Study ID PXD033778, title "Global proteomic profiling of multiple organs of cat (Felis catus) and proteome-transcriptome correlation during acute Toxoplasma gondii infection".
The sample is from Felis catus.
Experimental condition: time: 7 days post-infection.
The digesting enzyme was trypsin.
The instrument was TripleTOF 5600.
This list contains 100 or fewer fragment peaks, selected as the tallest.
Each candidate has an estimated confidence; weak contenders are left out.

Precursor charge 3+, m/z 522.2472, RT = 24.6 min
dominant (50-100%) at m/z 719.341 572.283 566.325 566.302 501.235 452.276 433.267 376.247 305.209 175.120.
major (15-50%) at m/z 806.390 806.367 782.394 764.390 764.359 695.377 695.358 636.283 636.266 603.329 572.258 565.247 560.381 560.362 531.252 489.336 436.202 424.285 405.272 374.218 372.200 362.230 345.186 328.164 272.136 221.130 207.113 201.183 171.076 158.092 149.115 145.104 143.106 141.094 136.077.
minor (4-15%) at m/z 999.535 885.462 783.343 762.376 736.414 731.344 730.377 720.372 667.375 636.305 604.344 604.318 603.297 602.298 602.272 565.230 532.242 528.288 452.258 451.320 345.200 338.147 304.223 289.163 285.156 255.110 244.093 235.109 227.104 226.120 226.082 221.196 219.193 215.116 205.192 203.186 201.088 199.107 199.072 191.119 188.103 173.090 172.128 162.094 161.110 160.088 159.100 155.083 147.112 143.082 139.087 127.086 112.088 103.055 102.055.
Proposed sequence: [+304.2054]-FNESFAEM[+15.9949]NR
Confidence: 0.99
Competing matches: none found
Chemical formula: C60[13C]7H101N18[15N]O22S | Backbone bonds with an ion: 9 of 9 | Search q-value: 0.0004 | Protein match: Cytochrome c oxidase subunit 4 (COX4I1, A0ABI7WGZ5) | Measured neutral mass: 1563.720 Da
What each peak is: 572.283 = y5-CH4SO+, 452.276 = b1+, 566.325 = b2+, 175.120 = y1+, 372.200 = y3-CH4SO+, 636.283 = y5+, 764.390 = b4-H2O+, 695.358 = b3+, 272.136 = y2-NH3+, 436.202 = y3+, 782.394 = b4+, 158.092 = y1-NH3+, 424.285 = a1+, 565.247 = y4+, 289.163 = y2+, 102.055 = immonium E, 667.375 = a3+, 112.088 = immonium R-NH3, 783.343 = y6+